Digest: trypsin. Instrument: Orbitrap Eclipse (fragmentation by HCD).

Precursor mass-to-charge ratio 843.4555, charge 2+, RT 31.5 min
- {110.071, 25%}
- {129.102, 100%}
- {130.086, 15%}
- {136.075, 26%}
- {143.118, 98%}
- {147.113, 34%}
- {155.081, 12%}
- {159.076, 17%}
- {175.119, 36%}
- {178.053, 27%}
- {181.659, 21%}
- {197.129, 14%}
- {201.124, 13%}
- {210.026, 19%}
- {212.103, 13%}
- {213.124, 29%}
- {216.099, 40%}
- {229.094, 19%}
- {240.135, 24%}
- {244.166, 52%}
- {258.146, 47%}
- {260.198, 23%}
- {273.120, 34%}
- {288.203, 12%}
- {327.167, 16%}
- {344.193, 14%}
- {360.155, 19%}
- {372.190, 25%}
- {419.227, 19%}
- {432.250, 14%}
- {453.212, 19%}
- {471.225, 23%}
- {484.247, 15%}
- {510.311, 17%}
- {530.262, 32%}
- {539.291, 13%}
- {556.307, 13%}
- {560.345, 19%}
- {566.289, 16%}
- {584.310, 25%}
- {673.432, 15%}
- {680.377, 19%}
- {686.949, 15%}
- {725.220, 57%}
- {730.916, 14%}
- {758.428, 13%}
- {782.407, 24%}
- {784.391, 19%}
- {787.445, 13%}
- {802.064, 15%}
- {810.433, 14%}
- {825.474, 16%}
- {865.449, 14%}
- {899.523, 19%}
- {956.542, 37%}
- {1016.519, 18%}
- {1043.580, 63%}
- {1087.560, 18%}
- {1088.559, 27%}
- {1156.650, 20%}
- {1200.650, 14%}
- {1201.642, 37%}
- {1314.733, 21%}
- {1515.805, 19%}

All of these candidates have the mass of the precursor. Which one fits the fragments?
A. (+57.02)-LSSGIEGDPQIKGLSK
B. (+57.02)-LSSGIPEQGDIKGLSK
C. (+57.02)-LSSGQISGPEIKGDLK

Which one? C, (+57.02)-LSSGQISGPEIKGDLK.

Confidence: very likely
Fragment annotation: 147.11: y1 | 260.20: y2 | 432.25: y4 | 560.35: y5 | 673.43: y6 | 899.52: y8 | 956.54: y9 | 1043.58: y10 | 1156.65: y11 | 1515.81: y15 | 258.15: b2 | 530.26: b5 | 129.10: y1-H2O | 130.09: y1-NH3 | 240.14: b2-H2O | 327.17: b3-H2O | 143.12: a1 | 273.12: int(SGQ) | 360.16: int(SSGQ)